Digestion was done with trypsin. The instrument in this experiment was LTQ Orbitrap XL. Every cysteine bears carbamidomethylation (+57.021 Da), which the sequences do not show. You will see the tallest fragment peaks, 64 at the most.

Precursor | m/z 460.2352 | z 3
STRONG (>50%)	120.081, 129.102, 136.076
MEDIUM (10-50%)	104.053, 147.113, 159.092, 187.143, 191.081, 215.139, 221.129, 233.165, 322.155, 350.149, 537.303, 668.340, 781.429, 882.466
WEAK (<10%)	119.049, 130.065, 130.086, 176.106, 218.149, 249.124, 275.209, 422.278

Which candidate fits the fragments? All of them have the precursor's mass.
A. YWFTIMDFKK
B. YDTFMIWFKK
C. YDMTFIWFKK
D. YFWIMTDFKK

Which one? A, YWFTIMDFKK. How many b and y ions does each candidate match? 8 for A, 3 for B, 3 for C and 5 for D.

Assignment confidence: confident, 99%
Matched peaks:
y1	147.113
y2	275.209
y3	422.278
y4	537.303
y5	668.340
y6	781.429
y7	882.466
b2	350.149
y1-H2O	129.102
y1-NH3	130.086
a2	322.155
internal TI-CO	187.143
internal TI	215.139
internal FT-CO	221.129
internal FT	249.124
immonium M	104.053
immonium F	120.081
immonium Y	136.076
immonium W	159.092